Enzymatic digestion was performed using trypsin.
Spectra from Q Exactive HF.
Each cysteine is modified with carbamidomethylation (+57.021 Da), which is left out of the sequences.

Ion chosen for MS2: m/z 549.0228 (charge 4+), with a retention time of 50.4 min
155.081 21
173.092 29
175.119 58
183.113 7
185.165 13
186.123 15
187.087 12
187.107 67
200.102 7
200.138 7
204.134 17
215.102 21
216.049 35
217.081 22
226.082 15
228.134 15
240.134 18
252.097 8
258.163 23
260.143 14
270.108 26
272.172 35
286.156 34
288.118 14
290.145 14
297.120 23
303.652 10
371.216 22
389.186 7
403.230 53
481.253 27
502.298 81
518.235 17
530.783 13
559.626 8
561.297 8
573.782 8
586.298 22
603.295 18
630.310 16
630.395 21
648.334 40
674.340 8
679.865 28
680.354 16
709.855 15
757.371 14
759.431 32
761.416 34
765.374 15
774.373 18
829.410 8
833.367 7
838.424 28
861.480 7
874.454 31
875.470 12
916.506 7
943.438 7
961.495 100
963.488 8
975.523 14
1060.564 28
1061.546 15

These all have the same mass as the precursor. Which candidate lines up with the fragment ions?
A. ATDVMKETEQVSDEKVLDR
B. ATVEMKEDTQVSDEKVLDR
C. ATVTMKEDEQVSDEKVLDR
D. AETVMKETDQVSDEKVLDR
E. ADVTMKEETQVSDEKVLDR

A, that is, ATDVMKETEQVSDEKVLDR.

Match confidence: 99%
Annotated peaks: 961.495 -> y8 | 502.298 -> y4 | 187.107 -> VS internal | 175.119 -> y1 | 403.230 -> y3 | 759.431 -> y6 | 874.454 -> y7 | 173.092 -> b2 | 838.424 -> y14(2+) | 1060.564 -> y9 | 481.253 -> y8(2+) | 270.108 -> b3-H2O | 217.081 -> TD internal | 586.298 -> y10-NH3(2+) | 371.216 -> y6-H2O(2+) | 215.102 -> DV internal | 155.081 -> b2-H2O | 630.395 -> y5 | 774.373 -> y13(2+) | 518.235 -> b5 | 228.134 -> QV internal | 765.374 -> y13-H2O(2+) | 709.855 -> y12(2+) | 290.145 -> y2 | 288.118 -> b3 | 260.143 -> MK internal | 530.783 -> y9(2+) | 674.340 -> y17(3+) | 829.410 -> y14-H2O(2+) | 389.186 -> MKE internal | 200.138 -> QV-CO internal